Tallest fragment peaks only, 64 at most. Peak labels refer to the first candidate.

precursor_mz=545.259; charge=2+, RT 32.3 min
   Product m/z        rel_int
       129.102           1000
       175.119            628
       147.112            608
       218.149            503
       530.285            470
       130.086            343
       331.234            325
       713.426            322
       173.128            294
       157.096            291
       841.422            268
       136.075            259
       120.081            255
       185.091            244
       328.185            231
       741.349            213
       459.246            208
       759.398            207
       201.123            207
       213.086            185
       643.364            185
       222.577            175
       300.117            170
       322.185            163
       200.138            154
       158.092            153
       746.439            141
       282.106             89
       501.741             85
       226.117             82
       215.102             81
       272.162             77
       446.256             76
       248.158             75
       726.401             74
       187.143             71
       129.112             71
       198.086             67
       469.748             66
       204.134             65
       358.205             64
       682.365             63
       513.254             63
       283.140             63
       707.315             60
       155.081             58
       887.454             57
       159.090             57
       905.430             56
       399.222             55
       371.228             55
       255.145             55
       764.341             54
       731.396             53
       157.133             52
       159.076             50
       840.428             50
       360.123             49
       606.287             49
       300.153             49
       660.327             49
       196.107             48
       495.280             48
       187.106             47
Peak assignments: 175.12 (y1), 530.29 (y4), 157.10 (a2), 120.08 (immonium F), 185.09 (b2), 459.25 (y3), 643.36 (y5), 300.12 (b3), 322.19 (y2), 158.09 (y1-NH3), 282.11 (b3-H2O), 501.74 (y8++), 726.40 (y6-CH4SO), 129.11 (immonium R), 513.25 (y4-NH3), 905.43 (y7), 360.12 (internal-PDM[Oxidation])
Potential peptides:
1. SPDM[Oxidation]LAHFR	0.99
Elemental formula: C47H72N14O14S | Calculated mass: 1088.5073 Da | Bonds covered: 8 of 8 | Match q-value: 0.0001 | Protein match: AP-1 complex subunit gamma-1 (Ap1g1, P22892) | Position in protein: 205-213 | Species: Mus musculus | Residues the ladder does not order: none

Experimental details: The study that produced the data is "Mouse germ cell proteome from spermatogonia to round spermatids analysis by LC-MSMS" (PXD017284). Material from Mus musculus was analysed. Conditions of this sample: material: male germ cells; fraction: fraction 3. Enzyme used for proteolysis: trypsin. Instrument: Q Exactive HF (fragmentation by HCD).